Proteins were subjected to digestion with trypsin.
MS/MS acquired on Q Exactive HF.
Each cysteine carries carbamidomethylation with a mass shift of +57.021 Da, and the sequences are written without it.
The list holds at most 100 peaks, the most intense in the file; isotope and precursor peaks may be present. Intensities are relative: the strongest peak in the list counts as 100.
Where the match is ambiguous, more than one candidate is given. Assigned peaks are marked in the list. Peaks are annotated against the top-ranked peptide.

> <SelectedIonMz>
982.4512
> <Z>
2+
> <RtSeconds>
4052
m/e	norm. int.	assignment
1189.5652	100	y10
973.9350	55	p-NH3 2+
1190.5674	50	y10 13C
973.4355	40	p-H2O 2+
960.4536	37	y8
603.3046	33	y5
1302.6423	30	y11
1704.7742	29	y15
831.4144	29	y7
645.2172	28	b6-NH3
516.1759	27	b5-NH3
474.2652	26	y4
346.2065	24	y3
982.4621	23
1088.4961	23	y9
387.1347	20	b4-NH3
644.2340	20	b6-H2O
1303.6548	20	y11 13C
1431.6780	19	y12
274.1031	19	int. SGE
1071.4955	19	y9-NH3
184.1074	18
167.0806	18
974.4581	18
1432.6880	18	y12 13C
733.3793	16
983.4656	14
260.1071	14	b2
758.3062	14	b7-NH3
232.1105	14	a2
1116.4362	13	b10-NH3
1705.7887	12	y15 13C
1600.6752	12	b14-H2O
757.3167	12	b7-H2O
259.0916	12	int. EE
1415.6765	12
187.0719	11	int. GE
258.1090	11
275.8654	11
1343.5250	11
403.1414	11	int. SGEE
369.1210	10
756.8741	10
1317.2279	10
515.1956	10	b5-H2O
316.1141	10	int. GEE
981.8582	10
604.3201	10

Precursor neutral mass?
1962.888 Da, obtained as 2 × (m/z − 1.00728).

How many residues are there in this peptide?
Residue count: 17.

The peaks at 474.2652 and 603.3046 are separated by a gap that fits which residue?
The gap equals 129.0394 and corresponds to glutamate (E), which has a residue mass of 129.0426.

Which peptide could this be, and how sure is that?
{"QMSGEEITQEEVEQAQK": "confident, 99%"}